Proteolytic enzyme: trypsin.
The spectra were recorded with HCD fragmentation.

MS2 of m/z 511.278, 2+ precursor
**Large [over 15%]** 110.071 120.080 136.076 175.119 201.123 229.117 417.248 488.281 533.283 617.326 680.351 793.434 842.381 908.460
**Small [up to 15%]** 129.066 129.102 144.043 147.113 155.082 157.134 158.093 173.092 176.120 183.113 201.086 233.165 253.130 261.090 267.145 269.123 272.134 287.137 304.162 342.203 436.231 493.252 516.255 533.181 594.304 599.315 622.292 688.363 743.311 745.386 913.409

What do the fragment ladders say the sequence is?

With a charge of 2+, the precursor at m/z 511.278 amounts to 1020.541 Da as a neutral molecule.

y series, C-terminal end first, starting from the mass of water plus a proton (19.018):
y1 175.119: +156.101 = R
y3 436.231: +261.112 = a gap (could be F + N, in either order)
y4 533.283: +97.052 = P
y5 680.351: +147.068 = F
y6 793.434: +113.083 = L/I
y7 908.460: +115.026 = D
Step from the final y ion to the whole peptide (MH+): 113.09 = L/I

Reading the b ions from the N-terminus, with a proton (1.007) as the start:
b2 229.117: +228.110 = a gap (could be D + L/I, or E + V, or M + P, in either order)
b3 342.203: +113.086 = L/I

Combined: LDLFP<261.112>R. These steps give only the mass of each gap. Leu and Ile weigh the same, so both are written L.

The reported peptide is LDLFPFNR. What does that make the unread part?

- FN: calculated 261.111, observed 261.112
Whole peptide: calculated 1020.539 Da, measured 1020.541.

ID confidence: very strong
Explained peaks:
- immonium F, 120.080
- y1-NH3, 158.093
- y1, 175.119
- a2, 201.123
- b2, 229.117
- y4²⁺, 267.145
- y2-NH3, 272.134
- b3, 342.203
- y3, 436.231
- y4-NH3, 516.255
- y4, 533.283
- y5, 680.351
- y6, 793.434
- y7, 908.460